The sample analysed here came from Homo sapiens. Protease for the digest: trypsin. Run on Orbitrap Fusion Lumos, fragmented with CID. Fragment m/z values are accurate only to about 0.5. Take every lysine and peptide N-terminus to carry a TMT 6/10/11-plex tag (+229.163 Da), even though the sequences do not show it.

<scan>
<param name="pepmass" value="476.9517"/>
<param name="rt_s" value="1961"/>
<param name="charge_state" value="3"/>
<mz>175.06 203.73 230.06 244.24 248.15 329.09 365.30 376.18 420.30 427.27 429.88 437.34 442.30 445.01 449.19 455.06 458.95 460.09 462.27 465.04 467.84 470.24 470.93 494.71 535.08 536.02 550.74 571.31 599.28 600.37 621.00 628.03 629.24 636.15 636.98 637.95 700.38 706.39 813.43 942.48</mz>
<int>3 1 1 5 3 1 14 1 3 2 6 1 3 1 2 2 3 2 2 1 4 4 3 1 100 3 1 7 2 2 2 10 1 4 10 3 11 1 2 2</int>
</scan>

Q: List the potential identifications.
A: VLEELEGVRR
Confidence: 99%
Next best: -

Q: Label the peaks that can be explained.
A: 175.06 -> y1; 244.24 -> y4++; 365.30 -> y6++; 429.88 -> y7++; 442.30 -> b2; 470.24 -> y4-NH3; 470.93 -> precursor-H2O+++; 571.31 -> b3; 628.03 -> b9++; 700.38 -> b4; 813.43 -> b5; 942.48 -> b6

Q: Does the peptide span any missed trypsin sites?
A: Yes: after R9 (1 in all).

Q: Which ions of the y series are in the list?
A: y1, y4, y6 and y7.

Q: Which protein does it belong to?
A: Phosphatidylinositol 4-kinase alpha (PI4KA, P42356), residues 219 to 228.